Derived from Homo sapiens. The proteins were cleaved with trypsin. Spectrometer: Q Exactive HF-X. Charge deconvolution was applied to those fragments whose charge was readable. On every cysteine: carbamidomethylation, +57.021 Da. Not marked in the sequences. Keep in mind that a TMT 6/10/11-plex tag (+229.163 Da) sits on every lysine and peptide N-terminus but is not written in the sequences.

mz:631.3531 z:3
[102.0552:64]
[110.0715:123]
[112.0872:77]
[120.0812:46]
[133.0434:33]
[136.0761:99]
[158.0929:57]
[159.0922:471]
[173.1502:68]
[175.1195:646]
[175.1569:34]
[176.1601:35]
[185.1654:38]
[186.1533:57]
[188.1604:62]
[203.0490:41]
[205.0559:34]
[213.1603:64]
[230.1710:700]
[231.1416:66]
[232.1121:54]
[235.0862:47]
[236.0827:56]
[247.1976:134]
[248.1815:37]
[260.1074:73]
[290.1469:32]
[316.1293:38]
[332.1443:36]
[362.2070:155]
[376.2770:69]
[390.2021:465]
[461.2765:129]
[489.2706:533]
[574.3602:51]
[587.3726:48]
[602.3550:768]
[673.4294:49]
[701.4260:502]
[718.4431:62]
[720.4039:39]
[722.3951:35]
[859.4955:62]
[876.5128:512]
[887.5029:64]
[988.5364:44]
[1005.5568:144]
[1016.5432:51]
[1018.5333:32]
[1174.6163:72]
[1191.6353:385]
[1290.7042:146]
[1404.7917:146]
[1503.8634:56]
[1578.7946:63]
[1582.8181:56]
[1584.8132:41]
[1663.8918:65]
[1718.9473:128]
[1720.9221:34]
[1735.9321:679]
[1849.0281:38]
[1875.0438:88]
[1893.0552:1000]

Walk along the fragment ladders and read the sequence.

In neutral form, the 3+ precursor at m/z 631.3531 has a mass of 1891.037 Da.

The y series goes from the C-terminus, and its starting value is water plus a proton (19.018):
y1 175.1195: +156.1017 = R
y2 290.1469: +115.0274 = D
y4 718.4431: +428.2962 = a gap that fits A + K(+229.16) (order open)
y6 876.5128: +158.0697 = a gap that fits A + S, or G + T (order open)
y7 1005.5568: +129.0440 = E
y8 1191.6353: +186.0785 = W
y9 1290.7042: +99.0689 = V
End of the y ladder to MH+: 601.34 = perhaps W + W, after taking off the terminal +229.16

b series, reading in from the N-terminus, initial value a proton (1.007):
b1 390.2021: +389.1948 = C(+57.02) with the terminal +229.16
b2 489.2706: +99.0685 = V
b3 602.3550: +113.0844 = L/I
b4 701.4260: +99.0710 = V
b5 887.5029: +186.0769 = W
b6 1016.5432: +129.0403 = E
b8 1174.6163: +158.0731 = a gap that fits A + S, or G + T (order open)

Result: CVLVWE[gap 158.0731][gap 428.2962]DR, incomplete where a mass is shown. Leu and Ile weigh the same, so both are written L.

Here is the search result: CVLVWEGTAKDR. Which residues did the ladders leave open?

The gap of 158.0731 is GT, calculated 158.069.
The gap of 428.2962 is AK(tmt), calculated 428.295.
The whole peptide comes to 1891.039 Da, against 1891.037 measured.

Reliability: confident, 99%
Annotation:
- 175.1195: y1+
- 290.1469: y2+
- 718.4431: y4+
- 876.5128: y6+
- 1005.5568: y7+
- 1191.6353: y8+
- 1290.7042: y9+
- 390.2021: b1+
- 489.2706: b2+
- 602.3550: b3+
- 701.4260: b4+
- 887.5029: b5+
- 1016.5432: b6+
- 1174.6163: b8+
- 158.0929: y1-NH3+
- 988.5364: y7-NH3+
- 362.2070: a1+
- 461.2765: a2+
- 574.3602: a3+
- 673.4294: a4+
- 185.1654: int(VL-CO)
- 213.1603: int(VL)
- 316.1293: int(WE)
- 587.3726: int(GTAK)
- 102.0552: imm E
- 112.0872: imm R-NH3
- 133.0434: imm C(cam)
- 159.0922: imm W
- 230.1710: cleaved tag